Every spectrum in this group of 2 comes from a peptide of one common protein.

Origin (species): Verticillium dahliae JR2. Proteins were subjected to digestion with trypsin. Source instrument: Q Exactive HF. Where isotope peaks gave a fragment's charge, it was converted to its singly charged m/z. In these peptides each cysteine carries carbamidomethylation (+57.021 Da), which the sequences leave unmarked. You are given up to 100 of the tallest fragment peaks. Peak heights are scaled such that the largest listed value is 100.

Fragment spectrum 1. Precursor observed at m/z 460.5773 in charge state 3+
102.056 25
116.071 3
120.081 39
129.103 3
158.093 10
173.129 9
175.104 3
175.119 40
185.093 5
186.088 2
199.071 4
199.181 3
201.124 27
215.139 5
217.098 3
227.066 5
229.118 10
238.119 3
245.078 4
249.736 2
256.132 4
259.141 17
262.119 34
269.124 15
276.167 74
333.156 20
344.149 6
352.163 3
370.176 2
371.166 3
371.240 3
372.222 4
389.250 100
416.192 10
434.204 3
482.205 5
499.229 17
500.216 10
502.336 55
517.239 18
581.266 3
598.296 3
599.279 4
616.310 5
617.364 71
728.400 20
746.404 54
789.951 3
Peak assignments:
175.119,y1 +R
276.167,y2 +T
389.250,y3 +I
502.336,y4 +L
617.364,y5 +D
746.404,y6 +E
262.119,b2 +FN
333.156,b3 +A
434.204,b4 +T
158.093,y1-NH3
259.141,y2-NH3
371.240,y3-H2O
372.222,y3-NH3
728.400,y6-H2O
416.192,b4-H2O
517.239,b5-H2O
616.310,b6-H2O
173.129,internal TV-CO
186.088,internal NA
201.124,internal TV
215.139,internal IT
227.066,internal ED-H2O
229.118,internal VE
245.078,internal ED
102.056,immonium E
120.081,immonium F
Top candidate: FNATTVEDLITR
Confidence in the match: 99%
Lower-ranked matches: -

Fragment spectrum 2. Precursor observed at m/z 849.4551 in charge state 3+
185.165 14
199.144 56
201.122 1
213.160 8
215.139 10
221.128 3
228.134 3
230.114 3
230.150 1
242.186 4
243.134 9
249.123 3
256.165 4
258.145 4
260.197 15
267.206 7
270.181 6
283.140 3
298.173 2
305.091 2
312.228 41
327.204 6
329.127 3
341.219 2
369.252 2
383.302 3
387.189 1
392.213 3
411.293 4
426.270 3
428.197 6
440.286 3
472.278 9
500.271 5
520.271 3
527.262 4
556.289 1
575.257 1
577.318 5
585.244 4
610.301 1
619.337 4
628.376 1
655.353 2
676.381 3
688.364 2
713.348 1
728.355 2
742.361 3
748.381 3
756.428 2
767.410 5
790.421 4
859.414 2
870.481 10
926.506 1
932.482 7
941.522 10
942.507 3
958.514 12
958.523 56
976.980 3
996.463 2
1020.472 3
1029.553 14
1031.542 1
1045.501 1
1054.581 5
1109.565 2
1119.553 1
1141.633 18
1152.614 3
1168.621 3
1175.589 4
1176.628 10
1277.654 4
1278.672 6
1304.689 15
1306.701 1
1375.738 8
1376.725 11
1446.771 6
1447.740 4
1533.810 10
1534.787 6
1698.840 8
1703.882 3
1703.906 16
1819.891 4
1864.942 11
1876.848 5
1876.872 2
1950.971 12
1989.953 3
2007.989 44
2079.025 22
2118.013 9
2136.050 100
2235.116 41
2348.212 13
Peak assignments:
260.197,y2 +LK
472.278,y4 +PD
628.376,y5 +R
756.428,y6 +Q
870.481,y7 +N
941.522,y8 +A
1054.581,y9 +L
1141.633,y10 +S
1304.689,y11 +Y
1375.738,y12 +A
688.364,y12 2+
1446.771,y13 +A
1533.810,y14 +S
767.410,y14 2+
1703.906,y16 +GL
932.482,y17 2+ +C
1950.971,y18 +S
2007.989,y19 +G
2079.025,y20 +A
2136.050,y21 +G
2235.116,y22 +V
2348.212,y23 +I
199.144,b2 +VV
312.228,b3 +I
411.293,b4 +V
242.186,y2-H2O
1989.953,y19-H2O
2118.013,y21-H2O
1109.565,y22-NH3 2+
383.302,a4
185.165,internal VI-CO
201.122,internal LS
213.160,internal VI
228.134,internal VGA
230.114,internal SAA
258.145,internal GLS
270.181,internal IVG
305.091,internal GSC
341.219,internal IVGA
369.252,internal VIVG
Top candidate: VVIVGAGSCGLSAAYSLANQRPDLK
Confidence in the match: 99%
Lower-ranked matches: -

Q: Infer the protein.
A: Thiamine thiazole synthase (thi4, U6EAH4).

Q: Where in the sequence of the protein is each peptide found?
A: VVIVGAGSCGLSAAYSLANQRPDLK (72-96), FNATTVEDLITR (169-180).

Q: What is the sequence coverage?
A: They cover 11% of the protein, 37 of its 336 residues.